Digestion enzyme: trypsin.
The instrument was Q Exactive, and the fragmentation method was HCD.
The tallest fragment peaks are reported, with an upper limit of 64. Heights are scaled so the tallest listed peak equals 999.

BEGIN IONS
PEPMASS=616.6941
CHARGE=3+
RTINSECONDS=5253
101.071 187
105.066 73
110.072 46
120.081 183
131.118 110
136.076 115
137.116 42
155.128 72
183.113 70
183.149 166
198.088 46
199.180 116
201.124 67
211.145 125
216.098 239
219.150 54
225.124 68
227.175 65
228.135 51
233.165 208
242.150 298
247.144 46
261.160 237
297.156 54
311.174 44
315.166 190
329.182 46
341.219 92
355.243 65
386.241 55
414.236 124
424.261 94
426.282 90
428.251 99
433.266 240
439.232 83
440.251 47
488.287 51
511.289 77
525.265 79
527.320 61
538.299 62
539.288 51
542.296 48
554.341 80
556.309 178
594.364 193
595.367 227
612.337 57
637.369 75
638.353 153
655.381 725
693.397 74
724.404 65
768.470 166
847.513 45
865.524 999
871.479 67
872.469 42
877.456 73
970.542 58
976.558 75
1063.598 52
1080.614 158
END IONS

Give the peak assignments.
155.128 -> y(1) +K[+8.0142] | 355.243 -> y(3) +TV | 426.282 -> y(4) +A | 554.341 -> y(5) +Q | 865.524 -> y(8) +PLT | 433.266 -> y(8)(2+) | 242.150 -> b(2) +LQ | 341.219 -> b(3) +V | 556.309 -> b(5) +TN | 655.381 -> b(6) +V | 768.470 -> b(7) +L | 1080.614 -> b(10) +SQP | 137.116 -> y(1)-H2O | 847.513 -> y(8)-H2O | 976.558 -> y(9)-NH3 | 488.287 -> y(9)-H2O(2+) | 225.124 -> b(2)-NH3 | 424.261 -> b(4)-H2O | 538.299 -> b(5)-H2O | 539.288 -> b(5)-NH3 | 637.369 -> b(6)-H2O | 638.353 -> b(6)-NH3 | 183.113 -> int(VT-H2O) | 183.149 -> int(PL-CO) | 198.088 -> int(TN-H2O) | 201.124 -> int(VT) | 211.145 -> int(PL) | 216.098 -> int(TN) | 228.135 -> int(QV) | 297.156 -> int(VTN-H2O) | 311.174 -> int(QVT-H2O) | 315.166 -> int(VTN) | 329.182 -> int(QVT) | 414.236 -> int(VTNV) | 428.251 -> int(TNVL) | 440.251 -> int(QPLT) | 511.289 -> int(PLTQA) | 612.337 -> int(PLTQAT) | 101.071 -> immonium Q

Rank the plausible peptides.
LQVTNVLSQPLTQATVK[+8.0142]
Reliability: strong, 95%

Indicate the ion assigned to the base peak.
The peak at m/z 865.524 is assigned to y(8), which represents the last 8 residues (PLTQATVK), charge 1+.